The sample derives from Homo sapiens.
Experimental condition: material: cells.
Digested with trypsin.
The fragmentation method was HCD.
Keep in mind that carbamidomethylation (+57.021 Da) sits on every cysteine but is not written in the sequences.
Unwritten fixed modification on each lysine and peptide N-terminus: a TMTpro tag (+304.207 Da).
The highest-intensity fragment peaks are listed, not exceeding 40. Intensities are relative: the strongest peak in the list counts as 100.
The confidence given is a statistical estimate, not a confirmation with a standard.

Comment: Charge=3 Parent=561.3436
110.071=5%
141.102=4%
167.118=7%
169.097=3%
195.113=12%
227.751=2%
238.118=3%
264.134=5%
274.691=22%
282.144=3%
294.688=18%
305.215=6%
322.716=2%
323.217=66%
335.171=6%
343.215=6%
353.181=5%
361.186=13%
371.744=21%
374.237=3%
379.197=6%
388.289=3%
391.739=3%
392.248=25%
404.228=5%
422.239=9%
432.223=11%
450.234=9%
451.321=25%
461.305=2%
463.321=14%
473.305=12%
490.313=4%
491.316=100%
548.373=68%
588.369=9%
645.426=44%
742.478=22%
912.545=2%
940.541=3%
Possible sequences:
#1 VSPPPASPPPK (40%)
#2 VSPPPAPSPPK (25%)
#3 SVPPPAPSPPK (5%)
Two adjacent residues could be the other way round.
Fragment assignments (first sequence): 141.102 -> PA-28 internal | 167.118 -> PP-28 internal | 169.097 -> PA internal | 195.113 -> PP internal | 264.134 -> SPP-18 internal | 274.691 -> y2^2 | 282.144 -> SPP internal | 305.215 -> tag ion | 323.217 -> y3^2 | 353.181 -> PPAS internal | 371.744 -> y4^2 | 379.197 -> SPPP internal | 450.234 -> PPPAS internal | 451.321 -> y1 | 463.321 -> a2 | 473.305 -> b2-18 | 491.316 -> b2 | 548.373 -> y2 | 588.369 -> b3 | 645.426 -> y3 | 742.478 -> y4 | 912.545 -> a7 | 940.541 -> b7